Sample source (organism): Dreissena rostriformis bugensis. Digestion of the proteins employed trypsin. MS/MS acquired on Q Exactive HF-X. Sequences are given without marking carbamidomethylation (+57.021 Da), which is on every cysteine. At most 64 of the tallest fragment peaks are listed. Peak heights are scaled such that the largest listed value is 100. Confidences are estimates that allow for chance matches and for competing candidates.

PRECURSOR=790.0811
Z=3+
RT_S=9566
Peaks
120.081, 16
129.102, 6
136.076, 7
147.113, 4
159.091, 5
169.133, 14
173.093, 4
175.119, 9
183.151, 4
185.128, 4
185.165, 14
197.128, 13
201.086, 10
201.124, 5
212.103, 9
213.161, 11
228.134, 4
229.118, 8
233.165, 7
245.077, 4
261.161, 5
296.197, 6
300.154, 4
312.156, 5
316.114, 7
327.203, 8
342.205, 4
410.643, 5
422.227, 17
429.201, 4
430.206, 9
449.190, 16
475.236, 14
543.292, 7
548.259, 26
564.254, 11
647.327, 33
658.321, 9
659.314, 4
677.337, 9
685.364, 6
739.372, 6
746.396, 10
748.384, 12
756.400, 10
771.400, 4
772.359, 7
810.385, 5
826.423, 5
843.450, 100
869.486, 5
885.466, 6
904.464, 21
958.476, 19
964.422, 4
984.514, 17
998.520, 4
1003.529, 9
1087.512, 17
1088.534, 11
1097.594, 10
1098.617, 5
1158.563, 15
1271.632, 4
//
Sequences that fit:
1. LVNPNFAIDLIAEDPVVVCNR [0.99]
Calculated monoisotopic mass: 2367.2257 Da; Mass error: -1.8 ppm; Explained intensity: 73%; Bond coverage: 16 of 20; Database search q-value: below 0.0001
Labelled peaks: y1+ = 175.119; y3+ = 449.190; y4+ = 548.259; y5+ = 647.327; y6+ = 746.396; y7+ = 843.450; y7++ = 422.227; y8+ = 958.476; y9+ = 1087.512; y10+ = 1158.563; y11+ = 1271.632; b2+ = 213.161; b3+ = 327.203; b6+ = 685.364; b7+ = 756.400; b8+ = 869.486; b9+ = 984.514; b10+ = 1097.594; y7-NH3+ = 826.423; b7-NH3+ = 739.372; a2+ = 185.165; internal PV-CO = 169.133; internal AE-CO = 173.093; internal AI = 185.128; internal PV = 197.128; internal AE = 201.086; internal ID-CO = 201.124; internal NP = 212.103; internal ID = 229.118; internal ED = 245.077; internal PVV = 296.197; internal AID = 300.154; internal DPV = 312.156; internal AED = 316.114; internal PNFA = 430.206; internal PNFAI = 543.292; internal PNFAID = 658.321; imm F = 120.081